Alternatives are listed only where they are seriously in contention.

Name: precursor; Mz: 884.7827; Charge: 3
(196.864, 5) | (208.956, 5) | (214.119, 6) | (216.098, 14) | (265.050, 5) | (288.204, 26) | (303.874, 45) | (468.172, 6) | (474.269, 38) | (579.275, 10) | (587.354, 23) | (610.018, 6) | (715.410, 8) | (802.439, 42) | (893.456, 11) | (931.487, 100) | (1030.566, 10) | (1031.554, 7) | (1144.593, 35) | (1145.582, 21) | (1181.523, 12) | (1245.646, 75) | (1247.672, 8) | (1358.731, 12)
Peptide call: YSSQLSQVQC(+57.02)LITNVESQLGEIR (confidence 99%)
PTMs: carbamidomethylation on C10 | Chemical formula: C112H186N32O40S | Theoretical neutral mass: 2651.3225 Da | Explained intensity: 77% | Cleavages seen: 12 of 22 | Precursor neutral mass: 2651.326 Da
Assignments: y8 = 931.487, y11 = 1245.646, y7 = 802.439, y4 = 474.269, y10 = 1144.593, y2 = 288.204, y5 = 587.354, int SQ = 216.098, y12 = 1358.731, b10 = 1181.523, y9 = 1030.566, b5 = 579.275, y6 = 715.410, int NV = 214.119

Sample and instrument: Species sampled: Mus musculus. Experimental condition: strain: C57BL/6J; genotype: wild type; material: peritoneum; site: distant wound; treatment: surface matrix labeling with NHS-biotin and distant injury; time: 24 hours post injury; extract: streptavidin pulldown of biotin-labeled matrix. Proteolytic enzyme: trypsin. Fragment spectra were generated by HCD and measured on Q Exactive HF.